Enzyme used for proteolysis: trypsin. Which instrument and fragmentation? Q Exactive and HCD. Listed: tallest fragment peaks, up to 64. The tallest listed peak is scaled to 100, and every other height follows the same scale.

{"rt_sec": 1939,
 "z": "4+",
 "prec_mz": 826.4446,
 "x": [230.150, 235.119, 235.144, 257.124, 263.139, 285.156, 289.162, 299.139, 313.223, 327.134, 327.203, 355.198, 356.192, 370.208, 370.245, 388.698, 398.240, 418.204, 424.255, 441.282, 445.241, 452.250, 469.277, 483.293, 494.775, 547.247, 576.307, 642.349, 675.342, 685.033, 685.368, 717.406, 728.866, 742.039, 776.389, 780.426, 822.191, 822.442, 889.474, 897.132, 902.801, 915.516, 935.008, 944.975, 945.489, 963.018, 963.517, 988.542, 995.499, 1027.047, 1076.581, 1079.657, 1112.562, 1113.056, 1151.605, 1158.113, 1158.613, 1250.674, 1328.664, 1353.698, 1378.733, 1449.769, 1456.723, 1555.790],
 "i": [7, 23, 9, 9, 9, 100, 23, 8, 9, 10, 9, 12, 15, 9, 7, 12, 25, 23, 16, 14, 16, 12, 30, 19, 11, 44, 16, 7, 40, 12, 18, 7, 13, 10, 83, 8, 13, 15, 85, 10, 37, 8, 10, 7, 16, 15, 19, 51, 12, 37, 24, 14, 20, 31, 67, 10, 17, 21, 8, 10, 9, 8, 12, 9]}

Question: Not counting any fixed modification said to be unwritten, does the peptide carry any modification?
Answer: No.

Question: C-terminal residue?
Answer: Arginine [R].

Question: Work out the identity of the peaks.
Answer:
y3 +GGR 289.162
y4 +E 418.204
y5 +E 547.247
y6 +K 675.342
y7 +T 776.389
y7²⁺ 388.698
y8 +L 889.474
y8²⁺ 445.241
y9 +V 988.542
y9²⁺ 494.775
y10 +Y 1151.605
y10²⁺ 576.307
y11 +V 1250.674
y12 +Q 1378.733
y13 +A 1449.769
y16²⁺ +YFE 944.975
y17²⁺ +T 995.499
y19²⁺ +PH 1112.562
y19³⁺ 742.039
y24²⁺ 1353.698
y24³⁺ 902.801
b3 +GQV 285.156
b4 +L 398.240
b5 +A 469.277
b11 1079.657
b18²⁺ 963.018
b18³⁺ 642.349
b19²⁺ +Q 1027.047
b19³⁺ 685.033
b20²⁺ +V 1076.581
b21²⁺ +Y 1158.113
b5-NH3 452.250
a4 370.245
a5 441.282
precursor-NH3⁴⁺ 822.191
TK internal 230.150
PH internal 235.119
VY-CO internal 235.144
VY internal 263.139
LAK internal 313.223
PGSI internal 355.198
KPGS internal 370.208
PGSIK internal 483.293
b19³⁺ iso1 685.368
precursor-NH3⁴⁺ iso1 822.442
b18²⁺ iso1 963.517
y19²⁺ iso1 1113.056
b21²⁺ iso1 1158.613

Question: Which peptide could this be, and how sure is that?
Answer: GQVLAKPGSIKPHTYFEAQVYVLTKEEGGR
Conf.: near certain, 99%

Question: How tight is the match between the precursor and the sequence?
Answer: Expected m/z 826.4438; deviation +1.0 ppm.

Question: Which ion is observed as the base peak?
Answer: The ion b3 gives the peak at m/z 285.156; it corresponds to the first 3 residues (GQV), charge 1+.

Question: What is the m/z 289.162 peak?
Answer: What appears at m/z 289.162 is y3, namely the last 3 residues (GGR), charge 1+.